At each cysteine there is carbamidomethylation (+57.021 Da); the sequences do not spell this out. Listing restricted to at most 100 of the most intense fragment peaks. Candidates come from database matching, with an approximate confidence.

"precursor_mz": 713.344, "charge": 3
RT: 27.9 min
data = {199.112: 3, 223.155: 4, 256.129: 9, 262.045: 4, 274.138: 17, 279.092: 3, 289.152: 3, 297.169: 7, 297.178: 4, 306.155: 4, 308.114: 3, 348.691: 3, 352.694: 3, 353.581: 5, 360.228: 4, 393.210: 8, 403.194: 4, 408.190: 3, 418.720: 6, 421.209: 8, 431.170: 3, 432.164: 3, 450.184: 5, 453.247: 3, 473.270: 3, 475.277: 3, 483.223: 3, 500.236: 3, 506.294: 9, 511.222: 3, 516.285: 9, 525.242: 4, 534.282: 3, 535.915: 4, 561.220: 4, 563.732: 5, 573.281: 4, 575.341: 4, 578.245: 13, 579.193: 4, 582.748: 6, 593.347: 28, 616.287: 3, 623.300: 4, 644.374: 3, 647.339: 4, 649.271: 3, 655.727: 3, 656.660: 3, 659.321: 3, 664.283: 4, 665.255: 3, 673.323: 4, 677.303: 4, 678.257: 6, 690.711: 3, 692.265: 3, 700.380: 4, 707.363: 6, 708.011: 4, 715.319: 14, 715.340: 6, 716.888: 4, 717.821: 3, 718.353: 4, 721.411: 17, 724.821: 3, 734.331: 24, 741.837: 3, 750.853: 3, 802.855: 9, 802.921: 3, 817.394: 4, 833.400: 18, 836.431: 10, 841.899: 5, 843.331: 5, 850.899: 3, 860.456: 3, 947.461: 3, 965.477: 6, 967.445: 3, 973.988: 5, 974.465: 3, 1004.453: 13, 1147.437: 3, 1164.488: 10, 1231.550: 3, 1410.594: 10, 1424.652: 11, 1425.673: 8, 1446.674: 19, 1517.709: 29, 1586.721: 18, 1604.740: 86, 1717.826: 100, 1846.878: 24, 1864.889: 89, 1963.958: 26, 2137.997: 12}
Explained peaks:
| m/z | ion |
|---|---|
| 593.347 | y5 |
| 297.178 | y5(2+) |
| 721.411 | y6 |
| 836.431 | y7 |
| 418.720 | y7(2+) |
| 965.477 | y8 |
| 616.287 | y10(2+) |
| 673.323 | y11(2+) |
| 1446.674 | y12 |
| 1517.709 | y13 |
| 1604.740 | y14 |
| 1717.826 | y15 |
| 1864.889 | y16 |
| 1963.958 | y17 |
| 274.138 | b3 |
| 421.209 | b4 |
| 534.282 | b5 |
| 352.694 | y6-NH3(2+) |
| 947.461 | y8-H2O |
| 715.319 | y12-NH3(2+) |
| 750.853 | y13-NH3(2+) |
| 1586.721 | y14-H2O |
| 850.899 | y15-NH3(2+) |
| 1846.878 | y16-H2O |
| 973.988 | y17-NH3(2+) |
| 256.129 | b3-H2O |
| 403.194 | b4-H2O |
| 516.285 | b5-H2O |
| 393.210 | a4 |
| 506.294 | a5 |
| 306.155 | PAH internal |
| 360.228 | VFL internal |
Best hit: SSVFLSATNHEEDQPAHLR
Match confidence: 99%
Mods: none
Formula: C91H140N28O32
Monoisotopic mass: 2137.0188 Da
Intensity explained: 63%
Organism: Caulobacter vibrioides

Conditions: Source species: Caulobacter vibrioides NA1000. Conditions of this sample: strain: NA1000; material: whole cells. Proteolysis: trypsin. Mass spectrometer: timsTOF Pro.